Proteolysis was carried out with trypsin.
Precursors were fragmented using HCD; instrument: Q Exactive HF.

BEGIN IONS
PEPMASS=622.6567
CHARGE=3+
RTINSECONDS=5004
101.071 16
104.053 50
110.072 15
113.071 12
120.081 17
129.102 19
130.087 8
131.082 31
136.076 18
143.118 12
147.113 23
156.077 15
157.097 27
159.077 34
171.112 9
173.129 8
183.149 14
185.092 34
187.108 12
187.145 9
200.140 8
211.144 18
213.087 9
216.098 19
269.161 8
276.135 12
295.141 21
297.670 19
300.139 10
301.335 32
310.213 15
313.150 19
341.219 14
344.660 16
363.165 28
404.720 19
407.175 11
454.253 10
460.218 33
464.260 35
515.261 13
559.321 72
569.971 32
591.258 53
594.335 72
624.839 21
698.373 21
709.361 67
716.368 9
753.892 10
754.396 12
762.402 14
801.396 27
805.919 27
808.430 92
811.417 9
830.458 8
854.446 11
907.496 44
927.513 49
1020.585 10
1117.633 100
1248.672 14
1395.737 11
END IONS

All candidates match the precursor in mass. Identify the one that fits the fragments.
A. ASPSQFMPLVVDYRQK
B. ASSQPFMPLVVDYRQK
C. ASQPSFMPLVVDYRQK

The answer is A, ASPSQFMPLVVDYRQK.

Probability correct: 99%
Peak identities:
1117.633: y9
808.430: y6
594.335: y4
559.321: y9^2+
709.361: y5
591.258: internal PSQFM
104.053: M immonium
907.496: y7
159.077: b2
185.092: internal SP
460.218: internal PSQF
569.971: y14^3+
131.082: a2
363.165: internal SQF
805.919: y13^2+
157.097: internal SP-CO
147.113: y1
295.141: internal PSQ-H2O
698.373: y11^2+
624.839: y10^2+
216.098: internal SQ
297.670: y4^2+
404.720: y6^2+
129.102: y1-H2O
313.150: internal PSQ
136.076: Y immonium
211.144: internal PL
120.081: F immonium
101.071: Q immonium
310.213: internal PLV
1248.672: y10
183.149: internal PL-CO
762.402: y12^2+
754.396: y12-NH3^2+ isotope
276.135: internal QF
407.175: internal QFM
854.446: y14^2+
1395.737: y11
753.892: y12-NH3^2+
454.253: y7^2+
1020.585: y8
130.087: y1-NH3